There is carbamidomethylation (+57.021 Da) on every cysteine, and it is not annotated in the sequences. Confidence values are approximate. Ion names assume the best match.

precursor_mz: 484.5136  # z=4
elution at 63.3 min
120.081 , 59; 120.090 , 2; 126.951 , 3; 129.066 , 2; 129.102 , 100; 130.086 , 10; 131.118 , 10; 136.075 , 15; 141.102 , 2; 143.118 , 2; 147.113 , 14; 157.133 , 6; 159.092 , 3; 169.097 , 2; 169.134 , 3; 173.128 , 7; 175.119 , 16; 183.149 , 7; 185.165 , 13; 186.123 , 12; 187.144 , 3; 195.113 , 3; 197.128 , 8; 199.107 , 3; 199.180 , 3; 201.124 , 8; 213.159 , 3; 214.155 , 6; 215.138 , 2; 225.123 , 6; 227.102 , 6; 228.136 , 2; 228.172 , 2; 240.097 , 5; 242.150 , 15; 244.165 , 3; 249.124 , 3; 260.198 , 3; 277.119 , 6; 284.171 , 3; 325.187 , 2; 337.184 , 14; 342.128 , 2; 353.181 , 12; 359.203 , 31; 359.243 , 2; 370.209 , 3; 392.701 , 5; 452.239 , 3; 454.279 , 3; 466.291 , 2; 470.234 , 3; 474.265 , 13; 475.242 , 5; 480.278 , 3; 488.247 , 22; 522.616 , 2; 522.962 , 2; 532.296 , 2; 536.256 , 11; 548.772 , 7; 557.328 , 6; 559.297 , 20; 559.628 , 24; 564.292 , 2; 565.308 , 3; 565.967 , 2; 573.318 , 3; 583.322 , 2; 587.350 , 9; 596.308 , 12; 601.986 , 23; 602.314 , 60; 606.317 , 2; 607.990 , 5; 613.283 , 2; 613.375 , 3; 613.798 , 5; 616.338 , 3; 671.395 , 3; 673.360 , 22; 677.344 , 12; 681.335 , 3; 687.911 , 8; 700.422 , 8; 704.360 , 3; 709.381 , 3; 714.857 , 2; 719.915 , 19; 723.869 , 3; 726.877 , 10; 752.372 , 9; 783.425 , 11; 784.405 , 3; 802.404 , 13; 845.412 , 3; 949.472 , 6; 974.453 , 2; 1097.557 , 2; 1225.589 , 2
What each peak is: none
Peptide: unidentified
Precursor neutral mass: 1934.025 Da

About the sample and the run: Proteins were proteolysed with trypsin. How were the ions fragmented? By HCD.